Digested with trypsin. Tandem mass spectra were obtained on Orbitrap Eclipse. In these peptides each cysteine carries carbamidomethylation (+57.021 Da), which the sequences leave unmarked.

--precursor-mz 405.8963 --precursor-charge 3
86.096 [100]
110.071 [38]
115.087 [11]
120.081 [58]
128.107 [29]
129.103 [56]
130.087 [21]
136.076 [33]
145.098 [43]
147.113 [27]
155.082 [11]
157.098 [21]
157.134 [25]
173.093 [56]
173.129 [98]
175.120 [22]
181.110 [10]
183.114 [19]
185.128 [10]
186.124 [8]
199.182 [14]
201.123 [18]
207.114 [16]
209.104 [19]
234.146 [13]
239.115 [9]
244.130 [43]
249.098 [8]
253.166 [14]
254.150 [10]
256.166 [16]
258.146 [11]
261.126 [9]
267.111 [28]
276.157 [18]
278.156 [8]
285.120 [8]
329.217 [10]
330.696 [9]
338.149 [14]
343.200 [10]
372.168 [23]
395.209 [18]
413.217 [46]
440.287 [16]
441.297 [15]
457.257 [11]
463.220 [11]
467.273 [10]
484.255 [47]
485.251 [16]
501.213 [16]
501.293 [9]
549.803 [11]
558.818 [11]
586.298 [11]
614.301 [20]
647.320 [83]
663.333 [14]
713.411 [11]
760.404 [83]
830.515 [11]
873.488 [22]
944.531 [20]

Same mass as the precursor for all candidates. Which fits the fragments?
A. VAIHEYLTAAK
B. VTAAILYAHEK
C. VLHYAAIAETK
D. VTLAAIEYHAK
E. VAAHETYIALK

Selected: B, VTAAILYAHEK.

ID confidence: very high, 99%
Explained peaks: 86.096 = L/I immonium, 173.129 = a2, 647.320 = y5, 760.404 = y6, 129.103 = y1-18, 173.093 = TA internal, 484.255 = y4, 413.217 = y3, 244.130 = TAA internal, 145.098 = TA-28 internal, 110.071 = H immonium, 136.076 = Y immonium, 267.111 = HE internal, 147.113 = y1, 372.168 = YAH internal, 873.488 = y7, 130.087 = y1-17, 944.531 = y8, 209.104 = AH internal, 183.114 = b2-18, 201.123 = b2, 276.157 = y2, 395.209 = y3-18, 207.114 = y3^2+, 501.213 = YAHE internal, 485.251 = LYAH internal, 256.166 = AAI internal, 338.149 = AHE internal, 258.146 = y2-18, 549.803 = y10-18^2+, 155.082 = TA-18 internal, 343.200 = b4, 181.110 = AH-28 internal, 254.150 = b3-18, 239.115 = HE-28 internal, 249.098 = HE-18 internal